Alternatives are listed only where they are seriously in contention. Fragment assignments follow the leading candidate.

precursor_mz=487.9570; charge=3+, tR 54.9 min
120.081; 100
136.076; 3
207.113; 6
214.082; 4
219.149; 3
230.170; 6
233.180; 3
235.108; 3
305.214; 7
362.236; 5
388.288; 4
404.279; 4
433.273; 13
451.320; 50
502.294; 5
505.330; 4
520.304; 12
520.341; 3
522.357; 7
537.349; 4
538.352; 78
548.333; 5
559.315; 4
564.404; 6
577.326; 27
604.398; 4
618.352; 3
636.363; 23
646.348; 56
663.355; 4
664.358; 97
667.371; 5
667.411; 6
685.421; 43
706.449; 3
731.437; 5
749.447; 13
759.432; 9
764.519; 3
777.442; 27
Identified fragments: immonium F 120.081, b5 664.358, y2 538.352, b5-H2O 646.348, y1 451.320, y3 685.421, b6 777.442, b4 577.326, a5 636.363, a6 749.447, b2 433.273, b3 520.304, b6-H2O 759.432, whole tag 305.214, y3-H2O 667.411, internal FS-CO 207.113, b1 362.236, b3-H2O 502.294, b4-H2O 559.315, internal FS 235.108, y2-H2O 520.341
Putative peptide: [+304.2071]-GASGSIFSK[+304.2071] (prob. 0.99)
Molecular formula: C53[13C]14H110N12[15N]4O19; Theoretical neutral mass: 1460.8484 Da; Mass error: +0.5 ppm; Intensity explained: 88%; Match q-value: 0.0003; Protein: Serine/threonine-protein kinase MARK2 (Mark2, O08679); Neutral mass: 1460.849 Da; Residues the ladder does not order: none

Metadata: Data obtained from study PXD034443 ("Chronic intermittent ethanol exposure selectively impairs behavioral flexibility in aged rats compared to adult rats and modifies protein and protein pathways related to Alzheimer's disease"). The material is from Rattus norvegicus. Sample conditions: material: hippocampus; time: young adult (8 weeks old at start); tmt mix: ethanol gavage and water gavage rats; fraction: 15. Enzyme: trypsin. MS used: Q Exactive HF.